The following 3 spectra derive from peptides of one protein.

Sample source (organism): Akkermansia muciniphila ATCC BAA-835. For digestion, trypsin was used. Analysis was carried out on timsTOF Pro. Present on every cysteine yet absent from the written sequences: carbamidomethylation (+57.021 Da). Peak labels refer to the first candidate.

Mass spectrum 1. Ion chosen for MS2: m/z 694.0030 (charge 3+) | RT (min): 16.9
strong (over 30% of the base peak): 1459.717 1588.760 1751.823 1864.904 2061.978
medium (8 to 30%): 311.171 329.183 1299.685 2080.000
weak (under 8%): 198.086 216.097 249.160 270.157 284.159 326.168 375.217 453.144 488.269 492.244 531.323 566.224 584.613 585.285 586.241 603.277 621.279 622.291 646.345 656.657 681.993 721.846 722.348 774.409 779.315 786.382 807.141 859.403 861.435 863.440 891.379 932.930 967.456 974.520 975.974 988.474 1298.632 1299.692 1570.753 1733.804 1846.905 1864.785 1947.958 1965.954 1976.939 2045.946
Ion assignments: 198.086: b2-H2O; 216.097: b2; 311.171: b3-H2O; 326.168: int PLD; 329.183: b3; 453.144: int YEC; 492.244: b4; 531.323: y4; 566.224: int IYEC; 584.613: y14+++; 603.277: b5-H2O; 646.345: y5; 721.846: y12-NH3++; 722.348: y12-NH3++ iso1; 774.409: y6; 861.435: y7; 974.520: y8; 1299.692: y11; 1459.717: y12; 1570.753: y13-H2O; 1588.760: y13; 1733.804: y14-H2O; 1751.823: y14; 1846.905: y15-H2O; 1864.904: y15; 1947.958: y16-H2O; 1965.954: y16; 2080.000: precursor
Assignment: NTIYECPLDLSQDKIDR
Probability: 99%

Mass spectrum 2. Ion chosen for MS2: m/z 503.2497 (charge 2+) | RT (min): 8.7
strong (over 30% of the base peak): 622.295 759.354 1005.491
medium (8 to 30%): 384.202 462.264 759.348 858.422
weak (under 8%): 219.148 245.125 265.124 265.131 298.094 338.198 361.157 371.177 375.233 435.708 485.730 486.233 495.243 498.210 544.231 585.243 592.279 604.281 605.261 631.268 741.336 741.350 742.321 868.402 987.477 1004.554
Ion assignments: 219.148: a2; 245.125: y2-NH3; 298.094: int HC; 371.177: y6-H2O++; 375.233: y3; 384.202: b3; 462.264: y4; 498.210: int HCSL; 544.231: b4; 604.281: y5-H2O; 622.295: y5; 631.268: b5; 741.350: y6-H2O; 742.321: y6-NH3; 759.354: y6; 858.422: y7; 1005.491: precursor
Assignment: FVHCSLSR
Probability: 99%

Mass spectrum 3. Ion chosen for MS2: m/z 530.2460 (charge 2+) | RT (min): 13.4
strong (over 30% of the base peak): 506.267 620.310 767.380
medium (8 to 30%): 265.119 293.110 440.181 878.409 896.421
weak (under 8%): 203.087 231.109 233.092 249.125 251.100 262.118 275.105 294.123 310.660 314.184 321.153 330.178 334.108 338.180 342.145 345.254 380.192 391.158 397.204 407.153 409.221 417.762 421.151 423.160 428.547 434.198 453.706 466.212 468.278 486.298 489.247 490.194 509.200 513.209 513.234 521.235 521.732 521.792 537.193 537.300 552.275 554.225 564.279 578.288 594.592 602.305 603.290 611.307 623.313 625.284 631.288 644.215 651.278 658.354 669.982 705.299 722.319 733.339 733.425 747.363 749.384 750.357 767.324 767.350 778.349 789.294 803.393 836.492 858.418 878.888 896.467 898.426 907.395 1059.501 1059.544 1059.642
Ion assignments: 262.118: int FN; 265.119: a2; 275.105: b2-H2O; 293.110: b2; 310.660: y5++; 321.153: y2-NH3; 338.180: y2; 391.158: int EFN; 409.221: y3; 440.181: b3; 489.247: y4-NH3; 506.267: y4; 521.235: precursor-H2O++; 521.732: precursor-NH3++; 537.193: b4-NH3; 554.225: b4; 603.290: y5-NH3; 620.310: y5; 651.278: b5; 705.299: b6-NH3; 722.319: b6; 750.357: y6-NH3; 767.380: y6; 878.409: y7-H2O; 896.421: y7
Assignment: YEFNPAYR
Probability: 99%

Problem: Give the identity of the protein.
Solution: CTP synthase (pyrG, B2ULX0).

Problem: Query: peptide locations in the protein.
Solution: FVHCSLSR (77-84), NTIYECPLDLSQDKIDR (243-259), YEFNPAYR (463-470).

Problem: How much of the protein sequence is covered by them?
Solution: 33 out of 535 residues (6%).